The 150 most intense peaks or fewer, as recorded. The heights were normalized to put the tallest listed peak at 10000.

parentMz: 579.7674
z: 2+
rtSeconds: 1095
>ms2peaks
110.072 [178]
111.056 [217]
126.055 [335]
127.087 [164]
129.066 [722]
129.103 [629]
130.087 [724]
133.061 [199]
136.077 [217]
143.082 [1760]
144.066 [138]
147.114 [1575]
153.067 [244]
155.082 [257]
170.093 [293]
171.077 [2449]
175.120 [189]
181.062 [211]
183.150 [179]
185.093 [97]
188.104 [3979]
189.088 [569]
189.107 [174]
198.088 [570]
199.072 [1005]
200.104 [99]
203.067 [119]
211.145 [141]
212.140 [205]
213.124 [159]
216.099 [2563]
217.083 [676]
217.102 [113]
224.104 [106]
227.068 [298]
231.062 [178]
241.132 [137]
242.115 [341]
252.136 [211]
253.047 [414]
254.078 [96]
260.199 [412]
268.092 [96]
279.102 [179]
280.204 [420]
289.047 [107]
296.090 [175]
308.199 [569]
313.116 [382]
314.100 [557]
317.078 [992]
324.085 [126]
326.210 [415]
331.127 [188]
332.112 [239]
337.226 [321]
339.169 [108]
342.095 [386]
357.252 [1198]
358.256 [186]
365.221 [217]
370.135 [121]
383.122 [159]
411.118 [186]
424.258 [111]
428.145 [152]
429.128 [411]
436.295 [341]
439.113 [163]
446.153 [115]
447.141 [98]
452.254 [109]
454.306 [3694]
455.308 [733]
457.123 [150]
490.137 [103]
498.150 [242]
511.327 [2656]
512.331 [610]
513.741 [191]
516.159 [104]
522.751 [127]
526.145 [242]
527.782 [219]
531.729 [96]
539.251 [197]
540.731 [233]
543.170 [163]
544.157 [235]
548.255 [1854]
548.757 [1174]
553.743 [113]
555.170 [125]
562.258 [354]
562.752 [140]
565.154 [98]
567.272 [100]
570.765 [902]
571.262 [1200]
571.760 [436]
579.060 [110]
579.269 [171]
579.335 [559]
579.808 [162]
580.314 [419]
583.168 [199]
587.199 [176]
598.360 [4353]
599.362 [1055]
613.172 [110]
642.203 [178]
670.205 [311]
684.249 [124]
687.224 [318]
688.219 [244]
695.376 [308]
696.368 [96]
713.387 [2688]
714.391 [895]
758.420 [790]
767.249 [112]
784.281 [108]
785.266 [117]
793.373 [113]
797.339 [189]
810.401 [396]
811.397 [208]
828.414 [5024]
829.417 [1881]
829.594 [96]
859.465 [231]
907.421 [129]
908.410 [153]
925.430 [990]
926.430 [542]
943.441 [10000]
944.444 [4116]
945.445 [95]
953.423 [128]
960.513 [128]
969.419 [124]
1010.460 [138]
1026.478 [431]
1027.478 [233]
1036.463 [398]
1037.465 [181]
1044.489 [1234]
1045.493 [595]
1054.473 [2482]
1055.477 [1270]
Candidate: NTDDDSGPPIK (very strong, 99%)
Modifications: none
Precursor mass error: +0.2 ppm
Cleavages seen: 10 of 10
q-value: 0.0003
Protein's organism: Drosophila melanogaster
Measured neutral mass: 1157.520 Da
Peaks accounted for: 943.441 (y9) | 828.414 (y8) | 598.360 (y6) | 944.444 (y9 isotope) | 188.104 (a2) | 454.306 (y4) | 713.387 (y7) | 511.327 (y5) | 216.099 (b2) | 829.417 (y8 isotope) | 147.114 (y1) | 1044.489 (y10) | 571.262 (parent-NH3++) | 357.252 (y3) | 599.362 (y6 isotope) | 199.072 (b2-NH3) | 925.430 (y9-H2O) | 570.765 (parent-H2O++) | 714.391 (y7 isotope) | 455.308 (y4 isotope) | 130.087 (y1-NH3) | 217.083 (internal-TD) | 129.103 (y1-H2O) | 512.331 (y5 isotope) | 1045.493 (y10 isotope) | 198.088 (b2-H2O) | 189.088 (internal-TD-CO) | 308.199 (internal-PPI) | 314.100 (b3-NH3) | 926.430 (y9-H2O isotope) | 571.760 (parent-NH3++ isotope) | 1026.478 (y10-H2O) | 260.199 (y2) | 429.128 (b4-NH3) | 810.401 (y8-H2O) | 313.116 (b3-H2O) | 436.295 (y4-H2O) | 242.115 (internal-SGP) | 687.224 (b7-H2O) | 695.376 (y7-H2O) | 155.082 (internal-GP) | 332.112 (internal-TDD) | 544.157 (b5-NH3) | 1027.478 (y10-H2O isotope) | 365.221 (internal-GPPI) | 252.136 (internal-GPP) | 811.397 (y8-H2O isotope) | 513.741 (y10-H2O++) | 331.127 (b3) | 358.256 (y3 isotope) | 183.150 (internal-PI-CO) | 231.062 (internal-DD) | 189.107 (a2 isotope) | 127.087 (internal-GP-CO) | 543.170 (b5-H2O) | 428.145 (b4-H2O) | 211.145 (internal-PI) | 522.751 (y10++) | 203.067 (internal-DS) | 785.266 (b8-NH3) | 446.153 (b4) | 217.102 (b2 isotope) | 784.281 (b8-H2O) | 339.169 (internal-SGPP) | 224.104 (internal-SGP-H2O) | 447.141 (internal-TDDD) | 696.368 (y7-NH3) | 945.445 (y9 2nd isotope)

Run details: Species: Drosophila melanogaster. Experimental condition: strain: Schneider 2 (S2) cells; material: cultured cells; medium: Sf-900II serum-free medium. The sample was digested using trypsin.